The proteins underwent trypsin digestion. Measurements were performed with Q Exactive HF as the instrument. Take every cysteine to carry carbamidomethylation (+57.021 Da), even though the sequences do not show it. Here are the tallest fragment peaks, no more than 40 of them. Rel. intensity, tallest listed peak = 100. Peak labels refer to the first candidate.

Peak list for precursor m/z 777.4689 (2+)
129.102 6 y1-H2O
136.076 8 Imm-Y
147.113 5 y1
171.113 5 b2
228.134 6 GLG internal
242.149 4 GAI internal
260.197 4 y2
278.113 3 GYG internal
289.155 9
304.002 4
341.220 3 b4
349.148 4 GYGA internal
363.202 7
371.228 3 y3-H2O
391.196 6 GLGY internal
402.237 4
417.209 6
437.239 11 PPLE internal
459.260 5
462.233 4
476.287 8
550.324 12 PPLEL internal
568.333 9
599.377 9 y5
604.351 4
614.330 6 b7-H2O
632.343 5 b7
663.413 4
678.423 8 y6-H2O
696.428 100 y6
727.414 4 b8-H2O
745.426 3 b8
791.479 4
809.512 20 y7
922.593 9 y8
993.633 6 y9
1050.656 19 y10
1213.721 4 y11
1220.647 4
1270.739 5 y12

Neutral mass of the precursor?
In daltons, 1552.923, from (m/z − 1.00728) × 2.

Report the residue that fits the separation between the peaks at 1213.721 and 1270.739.
The spacing comes out at 57.018. That corresponds to glycine (G), residue mass 57.021.

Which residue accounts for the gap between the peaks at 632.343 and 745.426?
Here the gap is 113.083, a match for leucine or isoleucine (L/I) with its residue mass of 113.084.

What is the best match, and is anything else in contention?
LGLGYGAILPPLELK (confident)

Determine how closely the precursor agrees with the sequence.
From the calculated m/z, 777.4687, an error of +0.2 ppm follows.